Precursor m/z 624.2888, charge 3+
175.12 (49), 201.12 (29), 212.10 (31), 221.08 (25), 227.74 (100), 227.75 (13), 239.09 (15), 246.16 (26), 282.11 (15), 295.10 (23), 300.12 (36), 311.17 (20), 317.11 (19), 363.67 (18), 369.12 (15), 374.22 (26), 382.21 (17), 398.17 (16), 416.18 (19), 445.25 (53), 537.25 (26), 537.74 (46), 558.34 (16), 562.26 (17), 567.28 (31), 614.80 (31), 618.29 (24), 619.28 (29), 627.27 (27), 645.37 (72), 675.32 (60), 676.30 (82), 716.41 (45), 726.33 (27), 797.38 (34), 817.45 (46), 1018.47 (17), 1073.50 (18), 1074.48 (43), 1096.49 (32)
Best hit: TDGAAPNVAPSDVGGGGGTN(+0.98)R - 85%
Modified residues: deamidation on N20; Elemental formula: C74H119N25O32; Monoisotopic mass: 1869.8453 Da; Error: -0.4 ppm; Share of listed intensity explained: 39%; Bond coverage: 9 of 20; Observed mass: 1869.845 Da; Order not fixed by the main ion series: T1-A5, P6-N7, P10-D12, G16-N20
Marked peaks:
  175.12 y1
  282.11 int. PSD-H2O
  300.12 int. PSD
  311.17 int. PNV
  382.21 int. APNV
  398.17 b5-H2O
  416.18 b5
  537.74 y12 2+
  562.26 y6
  619.28 y7
  627.27 b7
  676.30 y8
  726.33 b8
  797.38 b9
  1074.48 y12
  1096.49 b12

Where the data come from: Digestion of the proteins employed trypsin. Note that fragmentation was by HCD.